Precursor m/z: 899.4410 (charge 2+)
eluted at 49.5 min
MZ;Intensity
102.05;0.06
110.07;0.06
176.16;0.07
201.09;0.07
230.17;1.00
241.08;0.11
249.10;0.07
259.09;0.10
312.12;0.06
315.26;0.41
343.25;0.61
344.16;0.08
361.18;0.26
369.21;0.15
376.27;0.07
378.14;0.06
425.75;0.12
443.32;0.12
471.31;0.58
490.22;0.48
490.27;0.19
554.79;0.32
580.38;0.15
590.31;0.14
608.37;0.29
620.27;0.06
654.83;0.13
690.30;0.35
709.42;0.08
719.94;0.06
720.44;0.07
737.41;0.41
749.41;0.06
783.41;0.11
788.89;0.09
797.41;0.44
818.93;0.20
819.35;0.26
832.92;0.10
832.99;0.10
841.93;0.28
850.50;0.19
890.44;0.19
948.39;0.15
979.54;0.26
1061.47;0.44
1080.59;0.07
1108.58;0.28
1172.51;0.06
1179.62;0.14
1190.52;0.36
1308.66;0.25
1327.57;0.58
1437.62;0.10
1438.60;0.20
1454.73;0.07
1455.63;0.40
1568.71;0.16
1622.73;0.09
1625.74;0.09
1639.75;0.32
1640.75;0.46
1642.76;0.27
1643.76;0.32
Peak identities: 361.18 -> y3 +RAD, 490.22 -> y4 +E, 690.30 -> y6 +AE, 819.35 -> y7 +E, 948.39 -> y8 +E, 1061.47 -> y9 +L, 1190.52 -> y10 +E, 1327.57 -> y11 +H, 1455.63 -> y12 +Q, 343.25 -> b1 +(+229.16)-I, 471.31 -> b2 +Q, 608.37 -> b3 +H, 737.41 -> b4 +E, 850.50 -> b5 +L, 979.54 -> b6 +E, 490.27 -> b6++, 1108.58 -> b7 +E, 554.79 -> b7++, 1179.62 -> b8 +A, 590.31 -> b8++, 1308.66 -> b9 +E, 654.83 -> b9++, 797.41 -> b11++ +ER, 832.92 -> b12++ +A, 344.16 -> y3-NH3, 1172.51 -> y10-H2O, 1437.62 -> y12-H2O, 1438.60 -> y12-NH3, 788.89 -> b11-NH3++, 315.26 -> a1, 443.32 -> a2, 580.38 -> a3, 709.42 -> a4, 1080.59 -> a7, 890.44 -> p-H2O++, 201.09 -> int(EA), 241.08 -> int(EE-H2O), 259.09 -> int(EE), 102.05 -> Imm-E, 110.07 -> Imm-H, 230.17 -> whole tag
Proposed peptide: (+229.16)-IQHELEEAEERAD
P(correct): 50%
Alternatives: (+229.16)-LQHELEEAEERAD (confidence 50%)
These differ only by I and L, which have the same mass.

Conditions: Source species: Mus musculus. Sample details: strain: C57BL/6J; material: quadriceps muscle; extract: TiO2 phosphopeptide enrichment (acetyl-lysine flow-through); sex: female; mixed groups: young, aged, aged + Corylin, pooled reference. The proteins were cleaved with trypsin. Instrument of acquisition: Orbitrap Fusion Lumos.